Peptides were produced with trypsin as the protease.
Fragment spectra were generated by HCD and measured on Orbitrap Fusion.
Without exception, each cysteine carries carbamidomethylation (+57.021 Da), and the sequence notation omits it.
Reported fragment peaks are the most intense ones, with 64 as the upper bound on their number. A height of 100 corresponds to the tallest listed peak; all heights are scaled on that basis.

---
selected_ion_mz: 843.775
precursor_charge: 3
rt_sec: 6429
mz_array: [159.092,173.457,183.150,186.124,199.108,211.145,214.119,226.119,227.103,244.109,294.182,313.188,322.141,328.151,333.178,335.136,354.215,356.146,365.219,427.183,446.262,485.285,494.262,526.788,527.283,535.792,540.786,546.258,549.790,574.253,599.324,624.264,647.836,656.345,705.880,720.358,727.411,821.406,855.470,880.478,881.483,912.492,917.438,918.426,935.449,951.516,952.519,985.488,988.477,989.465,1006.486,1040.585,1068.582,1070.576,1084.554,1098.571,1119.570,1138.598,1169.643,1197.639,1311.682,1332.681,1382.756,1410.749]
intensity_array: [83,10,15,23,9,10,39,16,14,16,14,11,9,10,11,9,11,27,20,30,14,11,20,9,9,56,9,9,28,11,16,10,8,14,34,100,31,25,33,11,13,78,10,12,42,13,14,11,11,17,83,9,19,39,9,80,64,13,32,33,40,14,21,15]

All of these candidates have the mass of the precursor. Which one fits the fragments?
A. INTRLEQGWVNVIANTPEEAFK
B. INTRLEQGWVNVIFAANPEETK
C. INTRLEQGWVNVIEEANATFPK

The answer is A.

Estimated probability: 99%
Peak labels: 720.358 y_6, 1006.486 y_9, 159.092 imm W, 1098.571 b_9, 912.492 b_8, 1119.570 y_10, 935.449 y_8, 1311.682 b_11, 1070.576 a_9, 214.119 int VN, 705.880 b_12²⁺, 855.470 b_7, 1197.639 b_10, 1169.643 a_10, 727.411 b_6, 427.183 int PEEA, 549.790 b_9²⁺, 356.146 int PEE, 821.406 y_7, 186.124 int VN-CO, 1382.756 a_12, 494.262 y_4, 365.219 y_3, 989.465 y_9-NH3, 244.109 int GW, 599.324 b_10²⁺, 1410.749 b_12, 656.345 b_11²⁺, 227.103 int PE, 294.182 y_2, 1332.681 y_12, 918.426 y_8-NH3, 574.253 int PEEAF, 313.188 int VNV, 988.477 y_9-H2O, 485.285 b_4, 328.151 int TPE, 917.438 y_8-H2O, 540.786 b_9-H2O²⁺, 199.108 int TP, 647.836 b_11-NH3²⁺
Looks chimeric with: YGNPQKPTEYPLWASAYIIADK [z=3] - 333.178 y_3, 335.136 b_3, 446.262 y_4, 880.478 y_8, 951.516 y_9